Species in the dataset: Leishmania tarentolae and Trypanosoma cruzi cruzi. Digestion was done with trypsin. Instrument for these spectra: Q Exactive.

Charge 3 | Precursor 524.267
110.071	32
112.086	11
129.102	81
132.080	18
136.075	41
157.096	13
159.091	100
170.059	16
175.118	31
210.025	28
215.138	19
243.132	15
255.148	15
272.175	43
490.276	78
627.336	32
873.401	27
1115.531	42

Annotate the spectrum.
- 159.09: imm. W
- 129.10: a2
- 490.28: y4
- 1115.53: y9
- 627.34: y5
- 110.07: imm. H
- 175.12: y1
- 873.40: y7
- 215.14: int IE-CO
- 243.13: int IE
- 157.10: b2
- 112.09: imm. R-NH3

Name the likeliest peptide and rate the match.
GVWIELDMHPAFR - very high, 99%

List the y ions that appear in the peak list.
y1, y4, y5, y7 and y9.

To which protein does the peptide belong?
Uncharacterized protein (ECC02_000126, A0A7J6YIU3, Trypanosoma cruzi), residues 64 to 76 (other genes whose proteins hold it: 1).

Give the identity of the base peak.
The ion observed at m/z 159.091 is imm. W. It represents the immonium ion of tryptophan.

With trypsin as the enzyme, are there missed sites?
There are none.